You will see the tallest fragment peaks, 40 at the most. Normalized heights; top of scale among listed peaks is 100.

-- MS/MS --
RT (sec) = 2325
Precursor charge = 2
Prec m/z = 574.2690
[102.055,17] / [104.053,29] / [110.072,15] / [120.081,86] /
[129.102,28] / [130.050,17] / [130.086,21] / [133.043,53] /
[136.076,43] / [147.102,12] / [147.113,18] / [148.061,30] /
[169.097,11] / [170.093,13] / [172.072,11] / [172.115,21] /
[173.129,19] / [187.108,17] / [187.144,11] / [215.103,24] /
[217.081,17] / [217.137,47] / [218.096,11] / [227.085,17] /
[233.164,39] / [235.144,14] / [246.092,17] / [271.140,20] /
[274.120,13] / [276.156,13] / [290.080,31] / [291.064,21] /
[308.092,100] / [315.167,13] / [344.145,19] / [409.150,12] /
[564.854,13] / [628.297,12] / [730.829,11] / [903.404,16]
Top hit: VDELGNVIC[Carbamidomethyl]E
Probability correct: 99%
Alternatives: none
PTMs: carbamidomethylation on C9
Monoisotopic mass: 1146.5227 Da
Error: +0.7 ppm
Matched intensity: 36%
Bonds covered: 5 of 9
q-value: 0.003
Precursor neutral mass: 1146.523 Da
Fragment matches: 308.09 y2, 133.04 C(cam) immonium, 290.08 y2-H2O, 148.06 y1, 215.10 b2, 271.14 int(GNV), 344.15 b3, 102.06 E immonium, 187.11 a2, 130.05 y1-H2O, 628.30 b6

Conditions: The digesting enzyme was trypsin. Instrument used: Q Exactive HF. Fragmentation used: HCD.